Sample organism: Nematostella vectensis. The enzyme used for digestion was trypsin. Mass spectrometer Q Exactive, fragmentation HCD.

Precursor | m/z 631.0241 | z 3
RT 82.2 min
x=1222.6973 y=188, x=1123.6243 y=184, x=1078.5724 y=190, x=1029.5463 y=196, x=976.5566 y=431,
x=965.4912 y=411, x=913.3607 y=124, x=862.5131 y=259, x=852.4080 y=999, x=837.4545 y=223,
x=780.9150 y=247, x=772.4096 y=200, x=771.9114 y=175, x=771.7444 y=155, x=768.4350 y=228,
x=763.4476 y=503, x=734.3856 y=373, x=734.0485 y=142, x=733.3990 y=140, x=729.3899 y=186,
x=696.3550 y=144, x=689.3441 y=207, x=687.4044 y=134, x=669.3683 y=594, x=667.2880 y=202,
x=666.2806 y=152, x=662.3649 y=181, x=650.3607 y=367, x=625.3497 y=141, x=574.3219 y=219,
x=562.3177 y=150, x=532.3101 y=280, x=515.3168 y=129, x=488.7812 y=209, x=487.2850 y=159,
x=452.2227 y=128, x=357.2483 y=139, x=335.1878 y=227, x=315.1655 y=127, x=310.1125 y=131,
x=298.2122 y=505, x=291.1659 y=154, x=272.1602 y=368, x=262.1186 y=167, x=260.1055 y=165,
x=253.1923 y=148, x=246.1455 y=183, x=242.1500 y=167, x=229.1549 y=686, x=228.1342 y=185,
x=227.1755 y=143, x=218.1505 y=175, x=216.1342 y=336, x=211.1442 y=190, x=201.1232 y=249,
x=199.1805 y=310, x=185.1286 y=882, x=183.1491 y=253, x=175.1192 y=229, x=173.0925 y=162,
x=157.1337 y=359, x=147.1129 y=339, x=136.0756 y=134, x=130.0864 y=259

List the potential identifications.
APIRPDLVNFVHSNIAK
Confidence: firm
Other candidates: -

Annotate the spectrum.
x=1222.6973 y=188 b11, x=1123.6243 y=184 b10, x=1078.5724 y=190 ?, x=1029.5463 y=196 y9, x=976.5566 y=431 b9,
x=965.4912 y=411 ?, x=913.3607 y=124 ?, x=862.5131 y=259 b8, x=852.4080 y=999 ?, x=837.4545 y=223 b15++,
x=780.9150 y=247 b14++, x=772.4096 y=200 b14-NH3++, x=771.9114 y=175 b14-H2O++, x=771.7444 y=155 ?, x=768.4350 y=228 y7,
x=763.4476 y=503 b7, x=734.3856 y=373 ?, x=734.0485 y=142 ?, x=733.3990 y=140 ?, x=729.3899 y=186 ?,
x=696.3550 y=144 ?, x=689.3441 y=207 ?, x=687.4044 y=134 ?, x=669.3683 y=594 y6, x=667.2880 y=202 ?,
x=666.2806 y=152 ?, x=662.3649 y=181 ?, x=650.3607 y=367 b6, x=625.3497 y=141 prec-NH3+++, x=574.3219 y=219 ?,
x=562.3177 y=150 b10++, x=532.3101 y=280 y5, x=515.3168 y=129 ?, x=488.7812 y=209 b9++, x=487.2850 y=159 ?,
x=452.2227 y=128 int. HSNI, x=357.2483 y=139 ?, x=335.1878 y=227 y6++, x=315.1655 y=127 int. SNI, x=310.1125 y=131 ?,
x=298.2122 y=505 ?, x=291.1659 y=154 ?, x=272.1602 y=368 ?, x=262.1186 y=167 ?, x=260.1055 y=165 ?,
x=253.1923 y=148 ?, x=246.1455 y=183 ?, x=242.1500 y=167 ?, x=229.1549 y=686 ?, x=228.1342 y=185 ?,
x=227.1755 y=143 ?, x=218.1505 y=175 y2, x=216.1342 y=336 ?, x=211.1442 y=190 ?, x=201.1232 y=249 y2-NH3,
x=199.1805 y=310 ?, x=185.1286 y=882 ?, x=183.1491 y=253 ?, x=175.1192 y=229 ?, x=173.0925 y=162 ?,
x=157.1337 y=359 ?, x=147.1129 y=339 y1, x=136.0756 y=134 ?, x=130.0864 y=259 y1-NH3